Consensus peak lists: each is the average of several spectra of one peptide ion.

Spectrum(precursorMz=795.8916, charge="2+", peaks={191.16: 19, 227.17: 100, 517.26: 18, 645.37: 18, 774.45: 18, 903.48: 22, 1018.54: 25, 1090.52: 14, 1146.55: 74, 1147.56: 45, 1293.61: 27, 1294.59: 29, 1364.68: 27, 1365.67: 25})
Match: LLAFGADEEQQVDR [0.99]
Molecular formula: C68H107N19O25
Share of listed intensity explained: 87%
Residues the ladder does not order: G5-A6, Q11-R14
Fragment ions: 227.17 is b2, 517.26 is y4, 645.37 is y5, 774.45 is y6, 903.48 is y7, 1018.54 is y8, 1146.55 is y10, 1147.56 is y10 iso1, 1293.61 is y11, 1364.68 is y12, 1365.67 is y12 iso1

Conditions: Organism of origin: Zea mays. Fragmented by HCD. Fragments were measured at unit resolution, so match them within 0.5 m/z.